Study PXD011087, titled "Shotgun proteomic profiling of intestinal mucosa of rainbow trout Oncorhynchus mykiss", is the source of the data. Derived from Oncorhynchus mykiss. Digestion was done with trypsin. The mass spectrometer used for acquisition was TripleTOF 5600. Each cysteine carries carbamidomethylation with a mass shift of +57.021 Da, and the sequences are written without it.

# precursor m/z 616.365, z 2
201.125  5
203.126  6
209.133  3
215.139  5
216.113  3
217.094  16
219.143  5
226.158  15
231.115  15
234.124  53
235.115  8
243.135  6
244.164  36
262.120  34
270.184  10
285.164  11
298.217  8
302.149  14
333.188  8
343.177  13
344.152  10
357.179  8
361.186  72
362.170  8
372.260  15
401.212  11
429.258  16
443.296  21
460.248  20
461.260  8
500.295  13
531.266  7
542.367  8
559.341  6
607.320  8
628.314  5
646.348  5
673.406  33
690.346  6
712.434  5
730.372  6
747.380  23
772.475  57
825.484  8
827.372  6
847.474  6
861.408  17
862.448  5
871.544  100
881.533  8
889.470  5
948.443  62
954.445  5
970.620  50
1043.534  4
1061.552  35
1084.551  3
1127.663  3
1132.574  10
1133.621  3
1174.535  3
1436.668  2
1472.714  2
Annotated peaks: 244.16 y2, 372.26 y3, 443.30 y4, 542.37 y5, 673.41 y6, 772.48 y7, 871.54 y8, 970.62 y9, 559.34 y10++, 262.12 b2, 361.19 b3, 460.25 b4, 343.18 b3-H2O, 234.12 a2, 333.19 a3, 231.12 VM internal
Peptide: NFVVVMVAKPK, 99%
Formula: C58H98N14O13S
Calculated mass: 1230.7159 Da
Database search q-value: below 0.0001